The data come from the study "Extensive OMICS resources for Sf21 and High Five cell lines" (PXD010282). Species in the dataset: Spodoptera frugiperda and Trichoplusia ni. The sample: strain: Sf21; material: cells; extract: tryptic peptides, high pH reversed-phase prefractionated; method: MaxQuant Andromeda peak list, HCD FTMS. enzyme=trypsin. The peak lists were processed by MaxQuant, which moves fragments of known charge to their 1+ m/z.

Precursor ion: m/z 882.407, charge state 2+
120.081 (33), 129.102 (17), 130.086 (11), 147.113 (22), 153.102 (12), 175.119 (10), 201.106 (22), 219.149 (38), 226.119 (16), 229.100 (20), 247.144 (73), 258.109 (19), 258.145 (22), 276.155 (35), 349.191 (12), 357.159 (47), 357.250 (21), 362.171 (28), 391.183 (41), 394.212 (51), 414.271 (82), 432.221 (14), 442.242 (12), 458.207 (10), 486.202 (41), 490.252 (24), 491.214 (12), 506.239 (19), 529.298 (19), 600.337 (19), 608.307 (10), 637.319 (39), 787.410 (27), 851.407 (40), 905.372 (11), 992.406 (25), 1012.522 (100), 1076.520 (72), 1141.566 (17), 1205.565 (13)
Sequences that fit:
1. TTPMQEPQPFTPM[+15.9949]SR: very likely
PTMs: oxidation on M13
Chemical formula: C75H118N20O25S2
Theoretical neutral mass: 1762.8018 Da
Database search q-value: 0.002
Measured neutral mass: 1762.799 Da
Order not shown by the fragments: T1-Q5, P7-Q8, P9-T11, P12-S14
Assignments: immonium F = 120.081, y1+ = 175.119, y4-CH4SO+ = 442.242, y4+ = 506.239, y7-CH4SO+ = 787.410, y7+ = 851.407, y9-CH4SO+ = 1012.522, y9+ = 1076.520, y10-CH4SO+ = 1141.566, y10+ = 1205.565